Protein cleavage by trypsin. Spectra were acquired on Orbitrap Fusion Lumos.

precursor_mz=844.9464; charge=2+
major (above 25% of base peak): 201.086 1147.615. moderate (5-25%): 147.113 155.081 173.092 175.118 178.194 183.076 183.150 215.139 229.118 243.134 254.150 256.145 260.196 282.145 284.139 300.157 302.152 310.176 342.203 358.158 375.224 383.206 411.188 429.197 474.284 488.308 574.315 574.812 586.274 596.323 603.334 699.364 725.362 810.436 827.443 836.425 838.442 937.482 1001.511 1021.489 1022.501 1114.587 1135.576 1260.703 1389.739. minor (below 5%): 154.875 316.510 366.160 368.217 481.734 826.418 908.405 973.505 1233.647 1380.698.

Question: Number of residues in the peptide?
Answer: 14 residues.

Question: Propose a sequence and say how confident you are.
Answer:
1. EAVELPLTHFELYK - 99%

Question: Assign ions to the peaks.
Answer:
147.11 → y1
173.09 → a2
183.08 → b2-H2O
201.09 → b2
215.14 → internal LT
229.12 → internal VE
243.13 → internal EL
282.15 → b3-H2O
300.16 → b3
310.18 → y2
342.20 → internal VEL
411.19 → b4-H2O
429.20 → b4
574.32 → y9(2+)
574.81 → y9(2+) iso1
596.32 → internal PLTHF
699.36 → y5
725.36 → internal PLTHFE
836.43 → y6
937.48 → y7
1147.62 → y9
1260.70 → y10
1389.74 → y11

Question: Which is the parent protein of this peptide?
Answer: 26S proteasome regulatory subunit 6B (PSMC4, P43686), residues 179 to 192.

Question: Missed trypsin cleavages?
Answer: Zero.